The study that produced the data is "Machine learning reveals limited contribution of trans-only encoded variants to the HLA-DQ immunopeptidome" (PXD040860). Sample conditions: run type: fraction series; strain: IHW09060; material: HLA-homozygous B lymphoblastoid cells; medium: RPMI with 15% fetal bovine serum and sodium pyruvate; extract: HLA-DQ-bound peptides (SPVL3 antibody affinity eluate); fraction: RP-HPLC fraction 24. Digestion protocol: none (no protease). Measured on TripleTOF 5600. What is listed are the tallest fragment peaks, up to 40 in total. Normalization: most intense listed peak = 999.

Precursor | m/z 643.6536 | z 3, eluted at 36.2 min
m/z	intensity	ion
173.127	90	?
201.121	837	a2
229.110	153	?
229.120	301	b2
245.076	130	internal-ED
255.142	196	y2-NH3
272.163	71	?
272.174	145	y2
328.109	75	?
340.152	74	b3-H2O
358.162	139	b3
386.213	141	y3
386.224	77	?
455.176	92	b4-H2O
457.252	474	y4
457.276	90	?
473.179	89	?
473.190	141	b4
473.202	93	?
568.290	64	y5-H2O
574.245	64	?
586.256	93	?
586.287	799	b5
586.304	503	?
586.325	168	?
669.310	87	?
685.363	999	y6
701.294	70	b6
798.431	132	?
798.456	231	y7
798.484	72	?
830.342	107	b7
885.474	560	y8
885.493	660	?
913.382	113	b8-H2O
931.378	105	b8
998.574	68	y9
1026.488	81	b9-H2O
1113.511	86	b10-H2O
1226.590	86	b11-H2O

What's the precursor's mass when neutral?
First m/z − 1.00728, then × 3: 1927.939 Da.

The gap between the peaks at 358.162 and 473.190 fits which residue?
The peaks are 115.028 apart, matching aspartate (D) with residue mass 115.027.

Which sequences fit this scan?
DLEDLDETISIVEANPR
Assignment confidence: very high, 99%

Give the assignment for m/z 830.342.
m/z 830.342: b7, the first 7 residues (DLEDLDE), charge 1+.